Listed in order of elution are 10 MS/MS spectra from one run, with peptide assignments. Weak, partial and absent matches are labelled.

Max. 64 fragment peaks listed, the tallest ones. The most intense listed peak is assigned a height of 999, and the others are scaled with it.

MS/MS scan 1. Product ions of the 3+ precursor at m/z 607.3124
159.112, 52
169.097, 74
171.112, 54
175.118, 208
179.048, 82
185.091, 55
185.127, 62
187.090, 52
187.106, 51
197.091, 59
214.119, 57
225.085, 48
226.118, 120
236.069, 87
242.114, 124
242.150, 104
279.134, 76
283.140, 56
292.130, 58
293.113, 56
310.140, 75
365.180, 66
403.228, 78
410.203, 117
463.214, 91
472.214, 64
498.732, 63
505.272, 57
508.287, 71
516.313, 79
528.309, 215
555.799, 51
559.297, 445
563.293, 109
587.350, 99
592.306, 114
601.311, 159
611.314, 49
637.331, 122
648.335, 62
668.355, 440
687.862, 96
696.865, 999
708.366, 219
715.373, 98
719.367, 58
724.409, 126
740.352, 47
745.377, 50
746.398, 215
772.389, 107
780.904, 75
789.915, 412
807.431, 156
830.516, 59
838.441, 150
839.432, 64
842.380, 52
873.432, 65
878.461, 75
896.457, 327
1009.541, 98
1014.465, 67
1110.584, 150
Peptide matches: no reliable match

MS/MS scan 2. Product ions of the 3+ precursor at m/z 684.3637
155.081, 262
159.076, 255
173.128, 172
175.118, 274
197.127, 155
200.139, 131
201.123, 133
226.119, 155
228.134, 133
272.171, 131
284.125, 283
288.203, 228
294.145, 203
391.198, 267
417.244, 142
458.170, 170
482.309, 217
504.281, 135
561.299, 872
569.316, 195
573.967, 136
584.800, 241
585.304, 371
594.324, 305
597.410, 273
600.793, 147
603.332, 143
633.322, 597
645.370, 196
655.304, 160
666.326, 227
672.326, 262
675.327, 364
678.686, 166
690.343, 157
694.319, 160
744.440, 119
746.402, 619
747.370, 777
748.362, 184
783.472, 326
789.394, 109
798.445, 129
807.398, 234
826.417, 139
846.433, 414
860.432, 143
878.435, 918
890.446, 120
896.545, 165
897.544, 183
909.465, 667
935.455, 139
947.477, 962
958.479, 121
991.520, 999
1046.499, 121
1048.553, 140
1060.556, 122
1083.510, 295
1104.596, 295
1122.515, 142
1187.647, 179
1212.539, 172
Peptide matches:
#1 AVAEHGELALITVE[Carbamidomethyl]GSQAAK - likely
Interpreted peaks: y2-H2O+ at 200.14; y2-NH3+ at 201.12; y4+ at 417.24; y5+ at 504.28; y6+ at 561.30; b12-H2O++ at 594.32; b12++ at 603.33; precursor-NH3+++ at 678.69; b7+ at 694.32; y7+ at 747.37; b8-H2O+ at 789.39; b8+ at 807.40; y8+ at 846.43; b9-H2O+ at 860.43; b9+ at 878.44; y9+ at 947.48; b10+ at 991.52; y10+ at 1060.56; b11+ at 1104.60; b12-H2O+ at 1187.65

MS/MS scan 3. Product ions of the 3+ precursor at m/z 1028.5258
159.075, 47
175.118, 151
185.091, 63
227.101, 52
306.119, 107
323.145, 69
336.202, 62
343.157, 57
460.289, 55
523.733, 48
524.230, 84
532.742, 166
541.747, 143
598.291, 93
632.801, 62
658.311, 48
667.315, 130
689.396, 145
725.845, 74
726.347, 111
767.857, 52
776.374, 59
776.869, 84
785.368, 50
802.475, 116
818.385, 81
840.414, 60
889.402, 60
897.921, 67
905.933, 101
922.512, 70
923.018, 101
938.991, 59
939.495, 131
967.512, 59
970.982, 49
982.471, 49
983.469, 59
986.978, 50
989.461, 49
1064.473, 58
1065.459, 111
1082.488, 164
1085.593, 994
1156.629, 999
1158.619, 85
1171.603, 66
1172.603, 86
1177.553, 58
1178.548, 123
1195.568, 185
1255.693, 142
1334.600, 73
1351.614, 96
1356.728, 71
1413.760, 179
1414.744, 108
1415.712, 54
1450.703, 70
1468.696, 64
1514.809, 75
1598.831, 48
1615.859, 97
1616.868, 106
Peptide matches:
#1 QH[Carbamidomethyl]PTGSASTTGISSVTTGTVAGPEITQSVVR - long shot
#2 [Carbamidomethyl]-QHPTGSASTTGISSVTTGTVAGPEITQSVVR - long shot
Interpreted peaks (first sequence): TG internal at 159.08; y1+ at 175.12; PE internal at 227.10; b2-NH3+ at 306.12; b2+ at 323.15; y4+ at 460.29; b11-H2O++ at 532.74; b11++ at 541.75; b12++ at 598.29; b13-H2O++ at 632.80; y6+ at 689.40; b15-H2O++ at 725.85; b15-NH3++ at 726.35; b16-H2O++ at 776.37; b16-NH3++ at 776.87; b16++ at 785.37; y7+ at 802.48; b19-H2O++ at 905.93; b11-H2O+ at 1064.47; b11-NH3+ at 1065.46; b11+ at 1082.49; y10+ at 1085.59; y11+ at 1156.63; b12-H2O+ at 1177.55; b12-NH3+ at 1178.55; b12+ at 1195.57; y12+ at 1255.69; b14-H2O+ at 1351.61; y13+ at 1356.73; y14+ at 1413.76; b15-H2O+ at 1450.70; b15+ at 1468.70; y15+ at 1514.81; y16-NH3+ at 1598.83; y16+ at 1615.86; y16+ isotope at 1616.87

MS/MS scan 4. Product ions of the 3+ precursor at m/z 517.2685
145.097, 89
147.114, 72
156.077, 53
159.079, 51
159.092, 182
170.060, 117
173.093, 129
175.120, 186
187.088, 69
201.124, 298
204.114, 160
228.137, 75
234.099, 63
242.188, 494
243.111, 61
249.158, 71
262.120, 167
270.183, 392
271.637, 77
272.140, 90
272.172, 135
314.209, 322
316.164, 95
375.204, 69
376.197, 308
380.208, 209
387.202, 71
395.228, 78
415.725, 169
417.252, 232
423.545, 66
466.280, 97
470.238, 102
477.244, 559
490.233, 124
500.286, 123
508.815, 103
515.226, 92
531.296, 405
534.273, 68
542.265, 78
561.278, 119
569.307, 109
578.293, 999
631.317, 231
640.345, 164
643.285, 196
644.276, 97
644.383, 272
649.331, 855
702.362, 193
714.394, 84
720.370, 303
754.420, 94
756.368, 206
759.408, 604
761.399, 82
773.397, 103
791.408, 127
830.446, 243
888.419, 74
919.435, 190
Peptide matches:
#1 [Carbamidomethyl]-VLFNLDAAATTSNR - likely
Interpreted peaks: AT-CO internal at 145.10; AT internal at 173.09; y1+ at 175.12; NL internal at 228.14; a2+ at 242.19; FN internal at 262.12; b2+ at 270.18; y2-NH3+ at 272.14; y6-H2O++ at 316.16; LFN internal at 375.20; y3+ at 376.20; y8-H2O++ at 387.20; b3+ at 417.25; y4+ at 477.24; FNLD internal at 490.23; b4+ at 531.30; y5+ at 578.29; y6-H2O+ at 631.32; b5+ at 644.38; y6+ at 649.33; y7-H2O+ at 702.36; y7+ at 720.37; b6+ at 759.41; y8-H2O+ at 773.40; y8+ at 791.41; b7+ at 830.45; y9-H2O+ at 888.42

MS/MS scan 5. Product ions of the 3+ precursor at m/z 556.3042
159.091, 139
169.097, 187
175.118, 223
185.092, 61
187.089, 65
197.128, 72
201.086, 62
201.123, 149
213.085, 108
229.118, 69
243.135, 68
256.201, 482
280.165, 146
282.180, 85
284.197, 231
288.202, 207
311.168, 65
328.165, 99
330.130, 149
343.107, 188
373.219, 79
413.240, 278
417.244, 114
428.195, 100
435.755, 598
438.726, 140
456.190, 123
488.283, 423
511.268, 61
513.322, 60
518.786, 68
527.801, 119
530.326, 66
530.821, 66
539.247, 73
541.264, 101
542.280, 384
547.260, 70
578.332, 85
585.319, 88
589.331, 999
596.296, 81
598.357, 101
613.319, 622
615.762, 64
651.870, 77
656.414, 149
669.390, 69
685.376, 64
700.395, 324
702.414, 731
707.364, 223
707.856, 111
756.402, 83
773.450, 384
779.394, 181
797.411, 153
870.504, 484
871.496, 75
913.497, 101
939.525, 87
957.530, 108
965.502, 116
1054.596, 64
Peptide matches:
#1 [Carbamidomethyl]-LLEEAPSPALTAELR - likely
Interpreted peaks: AP internal at 169.10; y1+ at 175.12; PS internal at 185.09; EA internal at 201.09; LE internal at 243.14; a2+ at 256.20; PAL internal at 282.18; b2+ at 284.20; y2+ at 288.20; EEA internal at 330.13; b3+ at 413.24; y3+ at 417.24; y8++ at 435.76; y4+ at 488.28; y10++ at 527.80; b4+ at 542.28; a5+ at 585.32; y5+ at 589.33; b5+ at 613.32; y6+ at 702.41; y7+ at 773.45; b7-H2O+ at 779.39; b7+ at 797.41; y8+ at 870.50; y9-H2O+ at 939.53; y9+ at 957.53; b9+ at 965.50; y10+ at 1054.60

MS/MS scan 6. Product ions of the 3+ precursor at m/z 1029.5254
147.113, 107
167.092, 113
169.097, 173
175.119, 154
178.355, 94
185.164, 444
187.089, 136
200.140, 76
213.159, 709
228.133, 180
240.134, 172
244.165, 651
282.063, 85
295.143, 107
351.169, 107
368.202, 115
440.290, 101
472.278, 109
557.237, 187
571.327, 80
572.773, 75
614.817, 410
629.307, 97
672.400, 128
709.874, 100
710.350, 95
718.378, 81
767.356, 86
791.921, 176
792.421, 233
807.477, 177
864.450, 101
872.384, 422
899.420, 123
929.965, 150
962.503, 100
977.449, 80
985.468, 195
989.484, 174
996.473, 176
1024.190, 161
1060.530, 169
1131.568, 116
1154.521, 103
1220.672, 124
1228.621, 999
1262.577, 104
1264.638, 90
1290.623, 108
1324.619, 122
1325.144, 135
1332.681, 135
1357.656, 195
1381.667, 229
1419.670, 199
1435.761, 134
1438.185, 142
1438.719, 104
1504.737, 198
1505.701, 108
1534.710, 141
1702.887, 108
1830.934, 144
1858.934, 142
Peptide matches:
#1 VIINPNRPSTQTNFFEPAAME[Carbamidomethyl]SIDIPK - toss-up
#2 VIINPNRPSTQTNFFEPAAM[Carbamidomethyl]ESIDIPK - long shot
Interpreted peaks (first sequence): y1+ at 147.11; PA internal at 169.10; a2+ at 185.16; IN-CO internal at 200.14; b2+ at 213.16; IN internal at 228.13; PAA internal at 240.13; y2+ at 244.17; FF internal at 295.14; PNR internal at 368.20; b4+ at 440.29; y4+ at 472.28; PAAME[Carbamidomethyl] internal at 557.24; y11++ at 614.82; y6+ at 672.40; b13-NH3++ at 709.87; b13++ at 718.38; b14++ at 791.92; b14++ isotope at 792.42; b7+ at 807.48; b16++ at 929.97; y8+ at 989.48; y9+ at 1060.53; y10+ at 1131.57; b11+ at 1220.67; y11+ at 1228.62; y12+ at 1357.66; b13+ at 1435.76; y13+ at 1504.74; a16+ at 1830.93; b16+ at 1858.93

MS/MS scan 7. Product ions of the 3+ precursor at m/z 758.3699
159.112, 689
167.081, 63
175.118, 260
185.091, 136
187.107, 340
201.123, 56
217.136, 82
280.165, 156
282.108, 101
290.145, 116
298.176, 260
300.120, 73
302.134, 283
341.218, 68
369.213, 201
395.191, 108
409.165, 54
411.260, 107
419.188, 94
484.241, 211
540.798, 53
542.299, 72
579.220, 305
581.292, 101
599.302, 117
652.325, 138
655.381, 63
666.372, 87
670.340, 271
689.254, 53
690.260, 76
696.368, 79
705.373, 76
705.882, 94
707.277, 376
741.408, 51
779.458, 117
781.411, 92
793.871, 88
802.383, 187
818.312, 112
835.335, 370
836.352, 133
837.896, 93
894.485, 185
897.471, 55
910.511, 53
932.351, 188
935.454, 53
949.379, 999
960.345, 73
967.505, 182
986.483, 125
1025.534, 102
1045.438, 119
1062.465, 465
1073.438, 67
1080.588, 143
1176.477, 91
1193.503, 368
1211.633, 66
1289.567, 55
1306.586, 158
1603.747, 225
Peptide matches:
#1 SVDPSLAPSLLMLNQQC[Carbamidomethyl]EDR - near certain
Order not fixed by the main ion series: S1-V2, P4-L6, P8-L10
Interpreted peaks: a2+ at 159.11; PS-H2O internal at 167.08; y1+ at 175.12; PS internal at 185.09; b2+ at 187.11; SL internal at 201.12; PSL-H2O internal at 280.17; DPS-H2O internal at 282.11; y2+ at 290.15; PSL internal at 298.18; DPS internal at 300.12; b3+ at 302.13; PSLA internal at 369.21; y6-H2O++ at 409.17; PSLL internal at 411.26; y3+ at 419.19; PSLLM internal at 542.30; y4+ at 579.22; b6-H2O+ at 581.29; b6+ at 599.30; b7-H2O+ at 652.33; PSLLML internal at 655.38; b7+ at 670.34; y5+ at 707.28; y13-NH3++ at 793.87; y13++ at 802.38; y6-NH3+ at 818.31; y6+ at 835.34; y14++ at 837.90; y7-NH3+ at 932.35; y7+ at 949.38; b10+ at 967.51; y17++ at 986.48; y8-NH3+ at 1045.44; y8+ at 1062.47; b11+ at 1080.59; y9-NH3+ at 1176.48; y9+ at 1193.50; b12+ at 1211.63; y10-NH3+ at 1289.57; y10+ at 1306.59; y13+ at 1603.75

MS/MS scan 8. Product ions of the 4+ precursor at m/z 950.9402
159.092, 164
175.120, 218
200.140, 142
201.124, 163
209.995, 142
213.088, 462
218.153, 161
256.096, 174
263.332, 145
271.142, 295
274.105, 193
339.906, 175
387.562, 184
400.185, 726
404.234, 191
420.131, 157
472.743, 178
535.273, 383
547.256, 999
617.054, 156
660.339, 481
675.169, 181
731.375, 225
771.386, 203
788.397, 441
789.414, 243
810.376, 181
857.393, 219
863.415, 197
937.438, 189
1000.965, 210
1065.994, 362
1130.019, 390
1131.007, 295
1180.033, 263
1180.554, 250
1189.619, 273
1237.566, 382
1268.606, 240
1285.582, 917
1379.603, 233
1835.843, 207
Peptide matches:
#1 [Carbamidomethyl]-VNEFIAGVGTDAPDVEEENVFSRPSVGYDDMWAK - toss-up
Interpreted peaks: Imm-W at 159.09; y2-H2O+ at 200.14; y2-NH3+ at 201.12; PD internal at 213.09; y2+ at 218.15; GTD-H2O internal at 256.10; b2+ at 271.14; GTD internal at 274.11; b3+ at 400.19; y3+ at 404.23; y4+ at 535.27; b4+ at 547.26; b5+ at 660.34; b6+ at 731.38; b7+ at 788.40; y22+++ at 857.39; y17++ at 1000.97; y19++ at 1130.02; y22++ at 1285.58

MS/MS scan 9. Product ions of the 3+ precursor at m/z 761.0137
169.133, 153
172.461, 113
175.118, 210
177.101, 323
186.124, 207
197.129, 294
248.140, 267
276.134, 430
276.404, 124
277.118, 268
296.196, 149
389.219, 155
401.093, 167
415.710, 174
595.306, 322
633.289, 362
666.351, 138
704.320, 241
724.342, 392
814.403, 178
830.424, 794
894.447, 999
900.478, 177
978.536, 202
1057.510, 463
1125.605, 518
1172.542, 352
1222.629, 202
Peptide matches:
#1 [Carbamidomethyl]-FALEDAAGNYDYGLEC[Carbamidomethyl]LFR - likely
Interpreted peaks: y1+ at 175.12; a1+ at 177.10; a2+ at 248.14; b2+ at 276.13; b3+ at 389.22; y4+ at 595.31; b5+ at 633.29; b6+ at 704.32; y5+ at 724.34; y7+ at 894.45; y8+ at 1057.51; y9+ at 1172.54

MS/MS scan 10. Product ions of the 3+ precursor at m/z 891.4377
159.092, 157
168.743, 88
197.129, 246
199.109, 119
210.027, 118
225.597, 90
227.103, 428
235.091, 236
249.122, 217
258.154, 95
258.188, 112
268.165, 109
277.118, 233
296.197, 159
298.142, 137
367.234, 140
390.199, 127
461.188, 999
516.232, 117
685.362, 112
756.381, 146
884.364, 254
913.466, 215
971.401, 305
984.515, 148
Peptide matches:
#1 FELPPETVAAGDEFAASLAPVVPESE - very likely
Organism: Arabidopsis thaliana
Order not fixed by the main ion series: F1-E2, P4-V8, A10-A19, P20-V22, P23-E24, S25-E26
Interpreted peaks: PV internal at 197.13; PE-CO internal at 199.11; PE internal at 227.10; y2+ at 235.09; a2+ at 249.12; APV internal at 268.17; b2+ at 277.12; PVV internal at 296.20; APVV internal at 367.23; b3+ at 390.20; y4+ at 461.19; y7+ at 756.38; b8+ at 913.47; b9+ at 984.52

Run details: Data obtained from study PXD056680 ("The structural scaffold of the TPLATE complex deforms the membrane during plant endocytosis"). The material is from Arabidopsis thaliana. The study determines the structure and flexibility of the plant TPLATE endocytic complex by integrative structural approaches including crosslinking mass spectrometry. Proteolytic enzyme: trypsin.